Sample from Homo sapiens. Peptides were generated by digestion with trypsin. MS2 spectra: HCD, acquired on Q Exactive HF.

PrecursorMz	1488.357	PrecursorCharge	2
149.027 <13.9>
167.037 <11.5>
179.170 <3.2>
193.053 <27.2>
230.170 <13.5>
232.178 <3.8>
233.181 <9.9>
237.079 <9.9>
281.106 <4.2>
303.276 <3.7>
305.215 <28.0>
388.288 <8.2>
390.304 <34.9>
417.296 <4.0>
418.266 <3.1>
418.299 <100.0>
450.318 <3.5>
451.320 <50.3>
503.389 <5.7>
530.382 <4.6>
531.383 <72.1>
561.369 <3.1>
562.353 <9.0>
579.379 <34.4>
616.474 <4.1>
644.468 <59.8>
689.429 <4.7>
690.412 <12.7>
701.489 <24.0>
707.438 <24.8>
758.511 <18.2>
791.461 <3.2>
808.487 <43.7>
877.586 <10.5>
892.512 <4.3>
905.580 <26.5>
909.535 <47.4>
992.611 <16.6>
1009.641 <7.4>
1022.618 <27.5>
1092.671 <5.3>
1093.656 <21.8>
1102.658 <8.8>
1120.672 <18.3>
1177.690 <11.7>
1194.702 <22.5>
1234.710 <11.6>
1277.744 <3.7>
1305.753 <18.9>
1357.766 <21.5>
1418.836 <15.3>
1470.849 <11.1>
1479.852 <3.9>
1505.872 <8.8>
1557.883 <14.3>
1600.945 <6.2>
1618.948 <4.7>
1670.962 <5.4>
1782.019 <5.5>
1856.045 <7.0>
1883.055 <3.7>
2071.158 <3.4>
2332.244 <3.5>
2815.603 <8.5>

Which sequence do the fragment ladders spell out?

Neutral mass 2974.699 Da (precursor m/z 1488.357, 2+).

Reading from the C-terminal end, the y series starts at water plus a proton (19.018):
y1 451.320: +432.302 = K(+304.21)
y2 579.379: +128.059 = Q
y3 707.438: +128.059 = Q
y4 808.487: +101.049 = T
y5 909.535: +101.048 = T
y6 1022.618: +113.083 = L/I
y7 1093.656: +71.038 = A
y8 1194.702: +101.046 = T
y9 1357.766: +163.064 = Y
y10 1470.849: +113.083 = L/I
y11 1557.883: +87.034 = S
y12 1670.962: +113.079 = L/I
y(n) 1856.045: +185.083 = a gap (could be A + N, or G + Q, in either order)
y(n) 2332.244: +476.199 = a stretch that the mass alone does not identify
MH+ minus the last y ion: 643.46 = a stretch that the mass alone does not identify

b ions, from the N-terminus, starting at a proton (1.007):
b1 418.299: +417.292 = L/I with the terminal +304.21
b2 531.383: +113.084 = L/I
b3 644.468: +113.085 = L/I
b4 701.489: +57.021 = G
b5 758.511: +57.022 = G
b6 905.580: +147.069 = F
b7 992.611: +87.031 = S
b8 1120.672: +128.061 = Q
b9 1177.690: +57.018 = G
b10 1234.710: +57.020 = G
b11 1305.753: +71.043 = A
b12 1418.836: +113.083 = L/I
b13 1505.872: +87.036 = S
b14 1618.948: +113.076 = L/I
b15 1782.019: +163.071 = Y
b16 1883.055: +101.036 = T

The matched peptide is (+304.21)-IILGGFSQGGALSLYTALTTQQK(+304.21), calculated mass 2974.699 Da. The masses do not tell L from I, so that choice is not read from the ladders.

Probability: 0.99
Matched peaks:
ion	m/z
intact tag	305.215
a1+	390.304
b1+	418.299
y1+	451.320
a2+	503.389
b2+	531.383
y2-H2O+	561.369
y2-NH3+	562.353
y2+	579.379
a3+	616.474
b3+	644.468
y3-H2O+	689.429
y3-NH3+	690.412
b4+	701.489
y3+	707.438
b5+	758.511
y4-NH3+	791.461
y4+	808.487
a6+	877.586
y5-NH3+	892.512
b6+	905.580
y5+	909.535
b7+	992.611
y6+	1022.618
a8+	1092.671
y7+	1093.656
b8-H2O+	1102.658
b8+	1120.672
b9+	1177.690
y8+	1194.702
b10+	1234.710
b11+	1305.753
y9+	1357.766
b12+	1418.836
y10+	1470.849
prec-NH3++	1479.852
b13+	1505.872
y11+	1557.883
b14-H2O+	1600.945
b14+	1618.948
y12+	1670.962
b15+	1782.019
y15+	1856.045
b16+	1883.055
y20+	2332.244